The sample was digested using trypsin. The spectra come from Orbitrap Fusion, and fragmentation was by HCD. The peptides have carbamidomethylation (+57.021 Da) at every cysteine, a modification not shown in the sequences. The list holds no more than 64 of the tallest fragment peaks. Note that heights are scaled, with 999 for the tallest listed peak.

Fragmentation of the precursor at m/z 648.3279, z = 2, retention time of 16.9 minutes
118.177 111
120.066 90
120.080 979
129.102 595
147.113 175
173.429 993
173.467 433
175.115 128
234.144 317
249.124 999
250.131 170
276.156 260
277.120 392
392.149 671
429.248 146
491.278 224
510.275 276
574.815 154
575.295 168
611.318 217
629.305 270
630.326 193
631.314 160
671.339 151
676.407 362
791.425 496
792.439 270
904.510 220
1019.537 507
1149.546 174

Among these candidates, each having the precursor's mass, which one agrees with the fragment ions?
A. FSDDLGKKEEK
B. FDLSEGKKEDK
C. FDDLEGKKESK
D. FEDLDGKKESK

D, i.e. FEDLDGKKESK. Matched b and y ion counts: 3 for A, 2 for B, 5 for C and 11 for D.

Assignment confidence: almost certain
Explained peaks: imm(F) at 120.080, y1-H2O at 129.102, y1 at 147.113, y2 at 234.144, a2 at 249.124, b2 at 277.120, b3 at 392.149, internal-DGKK at 429.248, y4 at 491.278, y9 2+ at 510.275, y6 at 676.407, y7 at 791.425, y8 at 904.510, y9 at 1019.537, b10 at 1149.546